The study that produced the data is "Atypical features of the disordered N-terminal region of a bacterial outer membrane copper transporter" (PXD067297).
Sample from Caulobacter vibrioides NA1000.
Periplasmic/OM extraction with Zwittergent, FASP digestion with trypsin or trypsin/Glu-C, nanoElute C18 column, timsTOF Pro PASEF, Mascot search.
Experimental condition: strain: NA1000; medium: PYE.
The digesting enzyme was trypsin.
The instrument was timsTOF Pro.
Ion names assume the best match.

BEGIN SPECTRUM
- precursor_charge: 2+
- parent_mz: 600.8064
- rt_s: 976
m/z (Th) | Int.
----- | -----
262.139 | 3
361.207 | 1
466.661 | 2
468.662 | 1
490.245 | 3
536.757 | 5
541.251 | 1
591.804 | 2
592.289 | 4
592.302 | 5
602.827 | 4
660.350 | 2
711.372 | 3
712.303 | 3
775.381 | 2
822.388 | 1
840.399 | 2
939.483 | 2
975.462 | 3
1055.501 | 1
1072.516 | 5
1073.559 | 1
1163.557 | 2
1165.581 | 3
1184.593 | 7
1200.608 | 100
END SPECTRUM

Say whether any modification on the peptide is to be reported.
Negative.

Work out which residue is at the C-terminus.
K (lysine).

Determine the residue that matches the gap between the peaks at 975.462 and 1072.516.
gap=97.054; residue=proline (P); residue mass=97.053

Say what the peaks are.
[(1200.608, "p"), (592.302, "p-NH3^2"), (1072.516, "y10"), (536.757, "y10^2"), (975.462, "y9"), (262.139, "y2"), (490.245, "y4"), (711.372, "b7"), (775.381, "y7"), (591.804, "p-H2O^2"), (939.483, "b9"), (840.399, "b8"), (660.350, "y6"), (361.207, "y3"), (822.388, "b8-H2O"), (1055.501, "y10-NH3")]

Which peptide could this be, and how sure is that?
KPEADAVEVDK (confidence 99%)